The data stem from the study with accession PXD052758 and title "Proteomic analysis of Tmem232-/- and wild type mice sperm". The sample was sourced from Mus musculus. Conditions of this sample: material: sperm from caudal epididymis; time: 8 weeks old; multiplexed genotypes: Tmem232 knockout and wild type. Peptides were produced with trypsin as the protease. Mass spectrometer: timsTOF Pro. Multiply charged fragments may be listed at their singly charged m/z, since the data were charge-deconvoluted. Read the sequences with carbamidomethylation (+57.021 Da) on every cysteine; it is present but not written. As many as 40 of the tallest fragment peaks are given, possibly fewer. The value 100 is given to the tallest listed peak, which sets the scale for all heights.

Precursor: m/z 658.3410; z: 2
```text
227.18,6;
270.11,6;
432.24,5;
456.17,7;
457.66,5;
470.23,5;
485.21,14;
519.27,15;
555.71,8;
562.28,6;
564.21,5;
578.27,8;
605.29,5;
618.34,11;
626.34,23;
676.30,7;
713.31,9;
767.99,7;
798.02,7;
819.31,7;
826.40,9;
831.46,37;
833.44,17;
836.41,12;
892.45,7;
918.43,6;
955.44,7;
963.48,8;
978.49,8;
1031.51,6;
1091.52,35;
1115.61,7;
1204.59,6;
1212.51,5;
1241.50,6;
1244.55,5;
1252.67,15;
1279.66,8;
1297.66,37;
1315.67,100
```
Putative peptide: HSLM(+15.99)PMLETLK
P(correct): 0.99
Modified residues: oxidation on M4 | Chemical formula: C57H98N14O17S2 | Mass error: -0.1 ppm | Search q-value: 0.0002 | From protein: Apolipoprotein A-I (Apoa1, Q00623) | Residues: 237-247 | Taxon: Mus musculus | Order taken from the database: H1-L3, P5-M6, L7-E8, T9-K11
Marked peaks: {"parent": 1315.67, "y7": 831.46, "parent-CH4SO++": 626.34, "b4": 485.21, "b6": 713.31, "y8": 978.49, "b8": 955.44}